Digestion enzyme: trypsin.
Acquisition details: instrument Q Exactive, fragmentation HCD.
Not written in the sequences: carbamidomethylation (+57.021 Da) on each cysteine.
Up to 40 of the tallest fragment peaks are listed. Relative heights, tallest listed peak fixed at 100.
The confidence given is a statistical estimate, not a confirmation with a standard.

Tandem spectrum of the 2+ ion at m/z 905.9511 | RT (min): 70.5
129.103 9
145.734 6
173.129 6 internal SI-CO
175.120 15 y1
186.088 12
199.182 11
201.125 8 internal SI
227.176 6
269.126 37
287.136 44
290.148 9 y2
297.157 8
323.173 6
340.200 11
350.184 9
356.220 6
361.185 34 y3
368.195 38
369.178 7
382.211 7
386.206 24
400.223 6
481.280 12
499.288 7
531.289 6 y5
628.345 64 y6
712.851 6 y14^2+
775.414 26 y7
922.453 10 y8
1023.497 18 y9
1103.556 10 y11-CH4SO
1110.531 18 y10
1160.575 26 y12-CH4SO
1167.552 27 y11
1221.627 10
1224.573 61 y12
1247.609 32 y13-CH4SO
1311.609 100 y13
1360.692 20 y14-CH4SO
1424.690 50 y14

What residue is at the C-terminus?
It is arginine (R).

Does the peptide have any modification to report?
Yes: oxidation on M11.

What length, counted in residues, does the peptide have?
18 residues.

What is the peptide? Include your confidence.
SSIVLSGGSTM(ox)FPGIADR (prob. 90%)

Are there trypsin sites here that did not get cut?
No missed sites.

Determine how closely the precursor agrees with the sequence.
Theory gives m/z 905.9538; the error is then -3.0 ppm.

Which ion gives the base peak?
What appears at m/z 1311.609 is y13, namely the last 13 residues (SGGSTMFPGIADR), charge 1+.